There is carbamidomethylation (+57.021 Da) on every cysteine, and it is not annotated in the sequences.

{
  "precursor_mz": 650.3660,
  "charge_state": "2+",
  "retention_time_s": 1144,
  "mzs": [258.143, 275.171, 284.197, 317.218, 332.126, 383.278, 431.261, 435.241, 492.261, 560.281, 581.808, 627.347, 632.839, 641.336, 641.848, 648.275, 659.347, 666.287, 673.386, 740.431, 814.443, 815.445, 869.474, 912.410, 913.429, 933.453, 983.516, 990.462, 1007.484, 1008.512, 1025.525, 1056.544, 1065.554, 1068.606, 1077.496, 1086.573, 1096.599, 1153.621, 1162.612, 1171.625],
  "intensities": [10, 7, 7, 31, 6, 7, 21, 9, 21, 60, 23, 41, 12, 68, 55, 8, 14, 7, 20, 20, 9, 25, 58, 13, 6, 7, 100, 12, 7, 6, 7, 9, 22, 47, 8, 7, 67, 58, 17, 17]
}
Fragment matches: 317.218 = y(3) +LGK, 431.261 = y(4) +N, 673.386 = y(6) +IE, 383.278 = b(3) +ILR, 627.347 = b(5) +ED, 740.431 = b(6) +I, 869.474 = b(7) +E, 435.241 = b(7)++, 983.516 = b(8) +N, 492.261 = b(8)++, 1096.599 = b(9) +L, 1153.621 = b(10) +G, 1068.606 = a(9), 641.848 = precursor-NH3++
ID: ILREDIENLGK (confidence 99%)
Monoisotopic mass: 1298.7194 Da
Matched intensity: 58%
Cleavages seen: 7 of 10
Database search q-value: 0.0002
Protein: Large ribosomal subunit protein bL9 (rplI, Q1D289)
Taxon: Myxococcus xanthus
Precursor neutral mass: 1298.717 Da
Peptide ends: one end was not made by the enzyme
Stretches of unproven order: I1-R3, E4-D5

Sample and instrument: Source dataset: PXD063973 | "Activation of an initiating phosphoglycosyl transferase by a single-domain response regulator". Species sampled: Myxococcus xanthus DK 1622. Conditions of this sample: strain: DK1622 background; material: cells. Proteolysis: trypsin. Instrument: Orbitrap Exploris 480 (fragmentation by HCD).